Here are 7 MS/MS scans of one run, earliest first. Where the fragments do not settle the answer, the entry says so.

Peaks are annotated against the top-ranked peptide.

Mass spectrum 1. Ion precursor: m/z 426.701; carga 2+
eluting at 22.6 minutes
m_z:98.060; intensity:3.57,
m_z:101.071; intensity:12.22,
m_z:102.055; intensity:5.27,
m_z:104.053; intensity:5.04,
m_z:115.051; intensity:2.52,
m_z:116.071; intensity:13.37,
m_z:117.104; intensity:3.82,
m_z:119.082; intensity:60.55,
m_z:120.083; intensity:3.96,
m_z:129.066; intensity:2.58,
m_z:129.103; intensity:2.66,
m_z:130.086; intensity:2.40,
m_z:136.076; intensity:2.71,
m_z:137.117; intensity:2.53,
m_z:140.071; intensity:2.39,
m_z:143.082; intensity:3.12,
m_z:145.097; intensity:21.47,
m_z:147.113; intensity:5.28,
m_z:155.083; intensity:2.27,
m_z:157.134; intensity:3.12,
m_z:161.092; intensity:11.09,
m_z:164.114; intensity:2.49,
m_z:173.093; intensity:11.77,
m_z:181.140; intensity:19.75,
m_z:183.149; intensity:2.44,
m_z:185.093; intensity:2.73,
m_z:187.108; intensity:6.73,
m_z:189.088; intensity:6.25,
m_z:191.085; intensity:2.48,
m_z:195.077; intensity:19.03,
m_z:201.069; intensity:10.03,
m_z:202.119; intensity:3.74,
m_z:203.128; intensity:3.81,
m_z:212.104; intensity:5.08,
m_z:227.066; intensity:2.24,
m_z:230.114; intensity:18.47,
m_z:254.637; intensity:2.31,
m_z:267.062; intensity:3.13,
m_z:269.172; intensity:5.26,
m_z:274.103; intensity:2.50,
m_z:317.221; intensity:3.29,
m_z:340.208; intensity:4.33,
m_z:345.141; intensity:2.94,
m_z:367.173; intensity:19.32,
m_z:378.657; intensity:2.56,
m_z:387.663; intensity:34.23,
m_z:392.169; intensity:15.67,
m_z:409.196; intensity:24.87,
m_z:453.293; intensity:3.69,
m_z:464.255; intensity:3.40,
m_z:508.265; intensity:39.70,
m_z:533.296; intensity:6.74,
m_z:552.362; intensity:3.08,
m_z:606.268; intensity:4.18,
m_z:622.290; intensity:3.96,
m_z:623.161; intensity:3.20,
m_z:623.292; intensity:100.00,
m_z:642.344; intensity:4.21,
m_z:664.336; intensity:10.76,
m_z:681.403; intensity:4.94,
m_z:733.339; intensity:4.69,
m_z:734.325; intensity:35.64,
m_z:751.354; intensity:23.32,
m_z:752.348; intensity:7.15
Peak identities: internal GA-28 = 101.071, internal GA = 129.066, y1-17 = 164.114, y1 = 181.140, a3 = 202.119, b3-18 = 212.104, b3 = 230.114, b4 = 345.141, y6-18(2+) = 367.173, y2-17 = 392.169, y2 = 409.196, y3 = 508.265, y4-17 = 606.268, y4 = 623.292, y6-18 = 733.339, y6-17 = 734.325, y6 = 751.354
Candidate sequences:
  TGADVC[+125.0477]R[+6.0201] (75%)

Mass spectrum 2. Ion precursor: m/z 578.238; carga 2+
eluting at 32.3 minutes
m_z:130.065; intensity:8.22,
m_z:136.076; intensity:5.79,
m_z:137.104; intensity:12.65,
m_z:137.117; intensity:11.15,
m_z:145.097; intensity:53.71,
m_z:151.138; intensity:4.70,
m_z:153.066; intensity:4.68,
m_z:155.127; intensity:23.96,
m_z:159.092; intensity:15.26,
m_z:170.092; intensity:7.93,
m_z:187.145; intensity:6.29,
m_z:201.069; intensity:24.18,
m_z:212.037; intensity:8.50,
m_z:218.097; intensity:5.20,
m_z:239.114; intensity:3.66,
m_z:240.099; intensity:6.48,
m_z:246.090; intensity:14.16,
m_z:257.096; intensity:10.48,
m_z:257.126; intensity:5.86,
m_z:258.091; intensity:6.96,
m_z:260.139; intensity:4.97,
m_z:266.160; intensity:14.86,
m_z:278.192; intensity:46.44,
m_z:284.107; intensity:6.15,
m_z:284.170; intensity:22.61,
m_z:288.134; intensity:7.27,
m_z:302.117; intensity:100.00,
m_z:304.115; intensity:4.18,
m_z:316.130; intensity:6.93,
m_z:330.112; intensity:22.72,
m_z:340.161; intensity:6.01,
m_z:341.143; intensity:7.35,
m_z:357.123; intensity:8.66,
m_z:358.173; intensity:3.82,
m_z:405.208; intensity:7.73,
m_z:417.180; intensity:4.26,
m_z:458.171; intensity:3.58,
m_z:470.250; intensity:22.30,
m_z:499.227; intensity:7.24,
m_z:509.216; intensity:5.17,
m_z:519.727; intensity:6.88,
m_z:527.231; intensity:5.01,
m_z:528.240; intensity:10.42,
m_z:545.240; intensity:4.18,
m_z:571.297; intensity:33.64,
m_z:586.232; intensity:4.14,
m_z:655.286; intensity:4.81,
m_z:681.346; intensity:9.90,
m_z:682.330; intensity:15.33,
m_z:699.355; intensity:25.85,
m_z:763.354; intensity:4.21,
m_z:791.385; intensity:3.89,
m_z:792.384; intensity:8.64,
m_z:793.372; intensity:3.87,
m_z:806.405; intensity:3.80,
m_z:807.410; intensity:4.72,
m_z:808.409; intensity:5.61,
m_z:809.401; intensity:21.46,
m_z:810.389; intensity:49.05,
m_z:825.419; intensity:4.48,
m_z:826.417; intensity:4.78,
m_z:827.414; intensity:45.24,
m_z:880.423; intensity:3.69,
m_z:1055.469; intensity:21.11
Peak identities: none made
Candidate sequences: no reliable match

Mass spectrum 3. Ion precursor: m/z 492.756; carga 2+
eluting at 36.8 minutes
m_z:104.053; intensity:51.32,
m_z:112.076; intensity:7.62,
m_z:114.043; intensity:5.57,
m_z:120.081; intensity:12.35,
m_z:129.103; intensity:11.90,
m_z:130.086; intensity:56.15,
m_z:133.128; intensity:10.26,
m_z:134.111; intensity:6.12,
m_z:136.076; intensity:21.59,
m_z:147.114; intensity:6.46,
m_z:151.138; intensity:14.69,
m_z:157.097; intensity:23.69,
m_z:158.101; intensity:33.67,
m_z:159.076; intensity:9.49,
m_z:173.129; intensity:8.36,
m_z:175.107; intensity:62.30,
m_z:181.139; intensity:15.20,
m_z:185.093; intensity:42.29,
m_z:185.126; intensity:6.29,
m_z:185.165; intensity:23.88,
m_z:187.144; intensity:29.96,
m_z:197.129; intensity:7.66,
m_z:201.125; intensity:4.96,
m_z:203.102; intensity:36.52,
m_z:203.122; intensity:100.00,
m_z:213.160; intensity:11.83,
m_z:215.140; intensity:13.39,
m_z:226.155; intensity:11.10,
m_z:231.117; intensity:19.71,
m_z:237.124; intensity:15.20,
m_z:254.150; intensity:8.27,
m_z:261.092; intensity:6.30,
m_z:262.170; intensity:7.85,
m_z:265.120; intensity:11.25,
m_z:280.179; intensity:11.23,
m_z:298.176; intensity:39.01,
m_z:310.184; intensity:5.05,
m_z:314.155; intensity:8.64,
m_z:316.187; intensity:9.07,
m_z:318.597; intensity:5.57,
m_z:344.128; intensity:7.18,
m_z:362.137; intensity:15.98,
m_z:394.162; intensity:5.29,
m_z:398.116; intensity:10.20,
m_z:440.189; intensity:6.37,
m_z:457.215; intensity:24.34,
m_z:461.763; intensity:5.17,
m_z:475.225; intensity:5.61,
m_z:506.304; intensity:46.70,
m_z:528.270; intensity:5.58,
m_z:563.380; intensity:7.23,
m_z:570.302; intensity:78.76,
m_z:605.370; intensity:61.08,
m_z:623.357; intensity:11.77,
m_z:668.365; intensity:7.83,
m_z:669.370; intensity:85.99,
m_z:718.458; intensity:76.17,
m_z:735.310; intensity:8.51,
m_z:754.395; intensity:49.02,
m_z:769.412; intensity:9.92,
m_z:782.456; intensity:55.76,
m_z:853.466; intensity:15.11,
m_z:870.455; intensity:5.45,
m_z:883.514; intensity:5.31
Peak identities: imm(M) = 104.053, y1-18 = 133.128, y1-17 = 134.111, y1 = 151.138, a2 = 203.122, b2 = 231.117, y2-18 = 262.170, y2 = 280.179, internal MET-18 = 344.128, internal MET = 362.137, internal METI = 475.225, y5 = 623.357, y6 = 754.395, y7 = 853.466
Candidate sequences:
  MVMETIEK[+4.0251] (85%)
Modified residues: a SILAC label on K8; Calculated mass: 983.4969 Da; Intensity explained: 23%; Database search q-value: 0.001; Source protein: Splicing factor 3B subunit 1 (SF3B1, O75533)

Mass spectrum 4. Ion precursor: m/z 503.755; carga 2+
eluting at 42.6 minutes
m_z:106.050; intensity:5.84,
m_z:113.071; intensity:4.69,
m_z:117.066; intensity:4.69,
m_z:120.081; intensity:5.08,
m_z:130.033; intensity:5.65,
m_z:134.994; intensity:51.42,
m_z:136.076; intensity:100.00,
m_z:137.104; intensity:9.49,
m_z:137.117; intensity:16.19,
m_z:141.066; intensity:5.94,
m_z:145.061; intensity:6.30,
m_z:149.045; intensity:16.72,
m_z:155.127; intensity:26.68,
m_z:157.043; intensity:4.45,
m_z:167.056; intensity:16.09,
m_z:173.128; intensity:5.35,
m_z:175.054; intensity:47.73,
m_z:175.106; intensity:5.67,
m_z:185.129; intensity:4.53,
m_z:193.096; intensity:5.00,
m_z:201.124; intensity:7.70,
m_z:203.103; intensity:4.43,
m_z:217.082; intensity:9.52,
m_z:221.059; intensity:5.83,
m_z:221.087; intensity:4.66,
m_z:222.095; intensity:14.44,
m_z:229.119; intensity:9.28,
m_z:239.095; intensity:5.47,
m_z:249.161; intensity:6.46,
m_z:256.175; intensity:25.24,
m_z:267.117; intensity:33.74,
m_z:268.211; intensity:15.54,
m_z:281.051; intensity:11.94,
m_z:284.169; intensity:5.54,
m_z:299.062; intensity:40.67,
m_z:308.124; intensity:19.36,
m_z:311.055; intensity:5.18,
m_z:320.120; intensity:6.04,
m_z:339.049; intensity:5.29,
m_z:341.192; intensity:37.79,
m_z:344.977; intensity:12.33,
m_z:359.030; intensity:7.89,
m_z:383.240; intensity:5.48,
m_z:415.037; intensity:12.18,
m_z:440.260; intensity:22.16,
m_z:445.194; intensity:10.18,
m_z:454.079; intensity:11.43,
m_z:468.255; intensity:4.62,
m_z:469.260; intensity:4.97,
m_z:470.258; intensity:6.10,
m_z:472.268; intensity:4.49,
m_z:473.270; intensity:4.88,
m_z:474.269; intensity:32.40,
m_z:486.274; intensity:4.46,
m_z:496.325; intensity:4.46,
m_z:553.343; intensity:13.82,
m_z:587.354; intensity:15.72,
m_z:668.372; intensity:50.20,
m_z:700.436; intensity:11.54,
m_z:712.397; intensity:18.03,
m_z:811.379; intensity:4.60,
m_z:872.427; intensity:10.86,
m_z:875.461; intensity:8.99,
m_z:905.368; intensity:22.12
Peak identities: imm(Y) = 136.076, y1-18 = 137.117, y1 = 155.127, a2 = 267.117, y2 = 268.211, y3 = 383.240, internal SEID = 445.194, y4 = 496.325, y6 = 712.397, y7 = 875.461
Candidate sequences:
  MYSEIDIK[+8.0142] (90%)
Modified residues: a heavy SILAC label on K8; Calculated mass: 1005.4932 Da; Intensity explained: 26%; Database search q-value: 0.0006; Source protein: 116 kDa U5 small nuclear ribonucleoprotein component (EFTUD2, Q15029)

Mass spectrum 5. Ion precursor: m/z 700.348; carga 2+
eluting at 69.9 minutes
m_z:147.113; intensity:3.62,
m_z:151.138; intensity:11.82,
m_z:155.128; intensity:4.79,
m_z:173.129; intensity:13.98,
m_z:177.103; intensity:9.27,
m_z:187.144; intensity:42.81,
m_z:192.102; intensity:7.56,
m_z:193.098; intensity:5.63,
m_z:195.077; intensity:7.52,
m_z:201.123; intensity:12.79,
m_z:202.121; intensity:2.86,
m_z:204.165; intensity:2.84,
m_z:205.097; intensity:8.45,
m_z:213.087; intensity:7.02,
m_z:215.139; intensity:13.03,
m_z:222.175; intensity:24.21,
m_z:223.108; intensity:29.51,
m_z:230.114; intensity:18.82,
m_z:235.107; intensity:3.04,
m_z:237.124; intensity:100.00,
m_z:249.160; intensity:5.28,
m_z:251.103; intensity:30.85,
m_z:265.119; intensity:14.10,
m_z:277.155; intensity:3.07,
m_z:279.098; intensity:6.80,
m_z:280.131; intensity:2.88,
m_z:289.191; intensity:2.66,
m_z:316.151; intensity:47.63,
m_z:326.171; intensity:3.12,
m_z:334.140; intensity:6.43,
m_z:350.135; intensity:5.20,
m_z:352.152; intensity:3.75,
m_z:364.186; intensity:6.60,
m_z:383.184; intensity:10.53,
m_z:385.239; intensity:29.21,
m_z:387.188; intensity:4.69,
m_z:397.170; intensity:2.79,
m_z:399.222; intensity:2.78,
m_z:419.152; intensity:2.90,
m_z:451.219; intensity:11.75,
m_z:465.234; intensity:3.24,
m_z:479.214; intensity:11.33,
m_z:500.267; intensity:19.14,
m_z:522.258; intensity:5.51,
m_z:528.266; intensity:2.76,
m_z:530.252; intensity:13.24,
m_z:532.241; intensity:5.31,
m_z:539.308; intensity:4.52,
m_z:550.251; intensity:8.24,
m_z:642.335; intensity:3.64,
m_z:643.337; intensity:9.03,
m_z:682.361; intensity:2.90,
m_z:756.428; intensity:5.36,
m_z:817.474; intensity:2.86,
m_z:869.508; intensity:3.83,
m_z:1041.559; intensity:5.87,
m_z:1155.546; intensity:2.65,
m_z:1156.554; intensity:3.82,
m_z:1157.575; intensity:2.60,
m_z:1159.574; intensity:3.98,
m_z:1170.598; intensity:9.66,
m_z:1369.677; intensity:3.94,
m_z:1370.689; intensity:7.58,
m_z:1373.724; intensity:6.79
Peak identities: y1 = 155.128, a2 = 202.121, b2-17 = 213.087, b2 = 230.114, y2 = 383.184, y3 = 530.252, y4 = 643.337, y5 = 756.428, y6 = 869.508, y8 = 1041.559, y9 = 1170.598
Candidate sequences:
  TQEGDILLFC[+125.0477]K[+8.0142] (85%)
Source protein: Phospholipid-transporting ATPase IG (ATP11C, Q8NB49)

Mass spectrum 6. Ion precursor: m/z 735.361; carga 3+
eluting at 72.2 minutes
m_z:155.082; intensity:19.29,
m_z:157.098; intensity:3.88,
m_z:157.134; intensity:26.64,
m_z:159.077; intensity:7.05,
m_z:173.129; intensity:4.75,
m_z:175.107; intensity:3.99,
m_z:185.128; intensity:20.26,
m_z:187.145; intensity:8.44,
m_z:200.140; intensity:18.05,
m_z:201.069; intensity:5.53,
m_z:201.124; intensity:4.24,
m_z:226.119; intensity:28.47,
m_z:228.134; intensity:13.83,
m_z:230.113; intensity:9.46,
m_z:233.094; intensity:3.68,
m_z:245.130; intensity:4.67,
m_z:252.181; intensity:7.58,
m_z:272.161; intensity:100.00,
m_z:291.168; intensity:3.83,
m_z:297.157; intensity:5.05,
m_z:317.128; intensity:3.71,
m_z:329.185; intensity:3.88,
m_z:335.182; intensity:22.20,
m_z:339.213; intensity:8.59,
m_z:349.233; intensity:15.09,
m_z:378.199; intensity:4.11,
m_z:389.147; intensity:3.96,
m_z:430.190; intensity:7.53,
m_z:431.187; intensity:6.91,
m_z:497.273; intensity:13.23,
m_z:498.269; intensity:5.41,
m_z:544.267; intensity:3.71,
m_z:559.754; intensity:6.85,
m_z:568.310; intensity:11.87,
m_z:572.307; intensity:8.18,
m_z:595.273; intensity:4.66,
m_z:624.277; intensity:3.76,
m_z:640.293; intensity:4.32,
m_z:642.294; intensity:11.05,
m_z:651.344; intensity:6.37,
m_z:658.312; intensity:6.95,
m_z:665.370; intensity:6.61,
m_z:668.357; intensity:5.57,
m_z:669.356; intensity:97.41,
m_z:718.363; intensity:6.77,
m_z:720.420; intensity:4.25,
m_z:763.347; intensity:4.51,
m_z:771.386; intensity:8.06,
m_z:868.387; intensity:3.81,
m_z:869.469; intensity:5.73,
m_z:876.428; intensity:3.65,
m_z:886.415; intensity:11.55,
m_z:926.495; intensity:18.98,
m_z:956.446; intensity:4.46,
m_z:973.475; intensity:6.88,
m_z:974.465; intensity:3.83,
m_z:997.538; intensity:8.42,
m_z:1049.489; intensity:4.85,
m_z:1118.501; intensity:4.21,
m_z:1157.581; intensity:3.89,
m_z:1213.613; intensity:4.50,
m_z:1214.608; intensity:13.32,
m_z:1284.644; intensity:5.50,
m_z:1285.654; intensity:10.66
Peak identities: b2 = 159.077, y1 = 185.128, b3 = 230.113, y3 = 329.185, y7(2+) = 335.182, y6 = 572.307, b6-18 = 624.277, b6 = 642.294, y7-18 = 651.344, y7 = 669.356, b8-18 = 868.387, y9 = 869.469, b8 = 886.415, y10 = 926.495, y11 = 997.538, b9 = 1049.489, b10-18 = 1118.501
Candidate sequences:
  TGAAC[+125.0477]LPFYSAAGSIPSGVSGR[+10.0083] (90%)
Source protein: G-rich sequence factor 1 (GRSF1, Q12849)

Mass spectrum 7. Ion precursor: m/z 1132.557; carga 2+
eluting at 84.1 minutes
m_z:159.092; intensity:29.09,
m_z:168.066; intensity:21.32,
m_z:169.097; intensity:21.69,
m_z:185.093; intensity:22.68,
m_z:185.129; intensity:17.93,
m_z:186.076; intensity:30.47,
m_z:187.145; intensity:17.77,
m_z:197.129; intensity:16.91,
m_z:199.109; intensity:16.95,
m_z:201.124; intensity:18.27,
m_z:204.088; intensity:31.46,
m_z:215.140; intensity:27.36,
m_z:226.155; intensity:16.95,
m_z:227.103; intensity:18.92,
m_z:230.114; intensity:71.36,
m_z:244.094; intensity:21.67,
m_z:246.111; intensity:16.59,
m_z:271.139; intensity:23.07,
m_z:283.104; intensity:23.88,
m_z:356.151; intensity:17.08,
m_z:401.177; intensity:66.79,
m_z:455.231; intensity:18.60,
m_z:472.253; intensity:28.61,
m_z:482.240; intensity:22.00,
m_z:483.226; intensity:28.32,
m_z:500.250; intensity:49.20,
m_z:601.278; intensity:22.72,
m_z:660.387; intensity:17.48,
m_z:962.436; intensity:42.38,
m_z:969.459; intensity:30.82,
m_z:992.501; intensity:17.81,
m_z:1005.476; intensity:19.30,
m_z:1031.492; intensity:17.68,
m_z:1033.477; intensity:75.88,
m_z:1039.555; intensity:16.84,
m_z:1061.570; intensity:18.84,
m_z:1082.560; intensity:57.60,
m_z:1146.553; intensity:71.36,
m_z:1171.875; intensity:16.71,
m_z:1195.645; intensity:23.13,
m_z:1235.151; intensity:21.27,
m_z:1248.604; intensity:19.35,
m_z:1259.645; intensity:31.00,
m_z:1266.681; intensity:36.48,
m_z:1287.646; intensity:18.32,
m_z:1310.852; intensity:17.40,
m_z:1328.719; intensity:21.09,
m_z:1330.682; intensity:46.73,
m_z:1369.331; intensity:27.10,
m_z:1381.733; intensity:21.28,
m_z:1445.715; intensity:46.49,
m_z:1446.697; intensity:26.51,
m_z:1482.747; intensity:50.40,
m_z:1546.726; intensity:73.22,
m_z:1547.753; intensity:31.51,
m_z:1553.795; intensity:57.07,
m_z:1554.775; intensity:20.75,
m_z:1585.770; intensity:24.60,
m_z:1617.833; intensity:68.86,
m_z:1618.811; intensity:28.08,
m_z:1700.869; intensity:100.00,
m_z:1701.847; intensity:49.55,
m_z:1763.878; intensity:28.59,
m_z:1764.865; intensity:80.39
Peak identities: y1 = 185.129, b2 = 230.114, internal GNV = 271.139, b4 = 401.177, a5 = 472.253, b5-18 = 482.240, b5-17 = 483.226, b5 = 500.250, y4 = 601.278, y7 = 962.436, b10 = 1005.476, y8 = 1033.477, y9-64 = 1082.560, y9 = 1146.553, y10-64 = 1195.645, y10 = 1259.645, y11-64 = 1266.681, y11 = 1330.682, y12 = 1445.715, y13 = 1546.726, y14-64 = 1553.795, y15-64 = 1700.869, y15 = 1764.865
Candidate sequences:
  TQGNVFATDAILATLM[+15.9949]SC[+125.0477]TR[+10.0083] (90%)
Source protein: Eukaryotic translation initiation factor 3 subunit D (EIF3D, O15371)

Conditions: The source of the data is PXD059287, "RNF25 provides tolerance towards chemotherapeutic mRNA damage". This one is from Homo sapiens. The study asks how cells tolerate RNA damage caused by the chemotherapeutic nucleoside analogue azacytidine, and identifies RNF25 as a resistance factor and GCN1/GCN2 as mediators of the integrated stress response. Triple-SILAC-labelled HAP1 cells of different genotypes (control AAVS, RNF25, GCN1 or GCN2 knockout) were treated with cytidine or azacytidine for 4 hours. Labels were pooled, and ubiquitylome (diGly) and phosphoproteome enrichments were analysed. Proteolytic enzyme: trypsin. Tandem mass spectra were obtained on Q Exactive Plus by means of HCD fragmentation.